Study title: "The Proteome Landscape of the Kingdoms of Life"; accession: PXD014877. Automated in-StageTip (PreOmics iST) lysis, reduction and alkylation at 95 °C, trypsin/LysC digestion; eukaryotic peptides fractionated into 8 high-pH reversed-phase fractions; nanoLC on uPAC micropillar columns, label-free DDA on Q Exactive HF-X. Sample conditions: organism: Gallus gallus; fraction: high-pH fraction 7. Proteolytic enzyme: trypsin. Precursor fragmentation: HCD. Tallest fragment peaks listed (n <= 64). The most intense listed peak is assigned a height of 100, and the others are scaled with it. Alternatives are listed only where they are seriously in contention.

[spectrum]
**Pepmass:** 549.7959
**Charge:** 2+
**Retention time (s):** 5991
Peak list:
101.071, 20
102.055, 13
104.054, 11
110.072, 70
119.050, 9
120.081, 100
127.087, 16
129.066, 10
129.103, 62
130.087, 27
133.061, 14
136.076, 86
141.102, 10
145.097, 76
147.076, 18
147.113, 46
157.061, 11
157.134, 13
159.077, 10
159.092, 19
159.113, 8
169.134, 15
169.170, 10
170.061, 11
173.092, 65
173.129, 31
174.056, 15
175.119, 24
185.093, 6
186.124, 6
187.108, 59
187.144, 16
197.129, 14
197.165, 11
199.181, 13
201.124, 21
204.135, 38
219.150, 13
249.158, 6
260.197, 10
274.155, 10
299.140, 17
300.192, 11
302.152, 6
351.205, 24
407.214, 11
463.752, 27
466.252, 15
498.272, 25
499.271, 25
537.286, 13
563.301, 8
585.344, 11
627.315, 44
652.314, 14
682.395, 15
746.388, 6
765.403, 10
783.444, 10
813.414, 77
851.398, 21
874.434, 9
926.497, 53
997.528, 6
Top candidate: TAIK(cm)EFFGK (confidence 0.75); something unlisted (confidence 0.25)
Ion assignments:
immonium E: 102.055
immonium F: 120.081
y1-H2O: 129.103
y1-NH3: 130.087
a2: 145.097
y1: 147.113
b2: 173.092
y2-H2O: 186.124
y2-NH3: 187.108
y2: 204.135
internal IK(cm): 300.192
y3: 351.205
y6^2+: 407.214
y7^2+: 463.752
y4: 498.272
y8^2+: 499.271
y5: 627.315
y6: 813.414
y7: 926.497
y8: 997.528